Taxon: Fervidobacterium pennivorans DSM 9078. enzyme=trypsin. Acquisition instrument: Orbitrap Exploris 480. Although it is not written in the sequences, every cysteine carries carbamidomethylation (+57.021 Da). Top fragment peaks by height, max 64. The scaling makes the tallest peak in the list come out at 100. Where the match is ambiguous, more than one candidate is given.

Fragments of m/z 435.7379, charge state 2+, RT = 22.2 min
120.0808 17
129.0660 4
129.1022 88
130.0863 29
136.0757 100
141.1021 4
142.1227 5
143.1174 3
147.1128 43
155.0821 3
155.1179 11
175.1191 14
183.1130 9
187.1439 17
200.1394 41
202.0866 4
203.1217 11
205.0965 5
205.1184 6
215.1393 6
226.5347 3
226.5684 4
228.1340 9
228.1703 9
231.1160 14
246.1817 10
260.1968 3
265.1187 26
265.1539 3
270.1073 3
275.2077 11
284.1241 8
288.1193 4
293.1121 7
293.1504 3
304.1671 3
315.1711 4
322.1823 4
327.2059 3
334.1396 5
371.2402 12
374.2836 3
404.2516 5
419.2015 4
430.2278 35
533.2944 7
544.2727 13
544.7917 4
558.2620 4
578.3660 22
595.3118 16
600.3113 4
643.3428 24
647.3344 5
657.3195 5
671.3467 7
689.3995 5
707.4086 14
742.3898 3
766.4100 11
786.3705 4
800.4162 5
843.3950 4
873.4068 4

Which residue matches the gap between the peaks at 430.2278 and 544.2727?
With a residue mass of 114.0429, asparagine (N) matches the gap of 114.0449.

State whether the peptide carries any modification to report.
No, none to report.

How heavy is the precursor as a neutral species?
869.461 Da, from (m/z − 1.00728) × 2.

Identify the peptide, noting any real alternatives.
NLVNPGEK
Certainty: 0.98
Competing matches: nothing close

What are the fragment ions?
129.1022 (y_1-H2O) | 147.1128 (y_1) | 200.1394 (a_2) | 430.2278 (y_4) | 130.0863 (y_1-NH3) | 643.3428 (y_6) | 595.3118 (b_6) | 544.2727 (y_5) | 228.1340 (b_2) | 284.1241 (internal PGE) | 315.1711 (y_3-H2O) | 327.2059 (b_3)

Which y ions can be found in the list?
y1, y4, y5 and y6.

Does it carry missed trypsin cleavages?
None present.

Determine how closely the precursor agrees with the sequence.
The error is +0.6 ppm, given a calculated m/z of 435.7376.

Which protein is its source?
Serine-pyruvate aminotransferase/archaeal aspartate aminotransferase (Ferpe_0342, H9UAE0), residues 73 to 80.